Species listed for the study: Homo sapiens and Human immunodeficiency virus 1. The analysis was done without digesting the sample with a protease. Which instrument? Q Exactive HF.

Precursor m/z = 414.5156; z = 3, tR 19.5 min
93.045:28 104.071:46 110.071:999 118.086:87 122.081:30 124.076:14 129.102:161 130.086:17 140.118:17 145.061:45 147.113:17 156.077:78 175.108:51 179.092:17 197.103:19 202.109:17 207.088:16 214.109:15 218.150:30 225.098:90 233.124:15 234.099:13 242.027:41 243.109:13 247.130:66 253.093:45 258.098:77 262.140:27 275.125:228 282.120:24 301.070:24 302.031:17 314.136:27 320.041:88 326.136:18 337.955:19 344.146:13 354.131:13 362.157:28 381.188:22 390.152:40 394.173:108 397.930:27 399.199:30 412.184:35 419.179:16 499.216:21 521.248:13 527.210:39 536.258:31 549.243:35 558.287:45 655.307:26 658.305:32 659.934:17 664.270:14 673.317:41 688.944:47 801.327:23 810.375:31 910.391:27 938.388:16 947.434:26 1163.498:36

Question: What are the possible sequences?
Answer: HHHHHHSESP
Certainty: 99%
Other contenders: none found

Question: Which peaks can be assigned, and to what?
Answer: 419.179 y4; 275.125 b2; 412.184 b3; 549.243 b4; 910.391 b7; 314.136 y3-H2O; 394.173 b3-H2O; 247.130 a2; 521.248 a4; 197.103 internal HS-CO; 207.088 internal HS-H2O; 225.098 internal HS; 344.146 internal HHS-H2O; 362.157 internal HHS; 499.216 internal HHHS; 110.071 imm(H)

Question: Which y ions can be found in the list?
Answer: y4.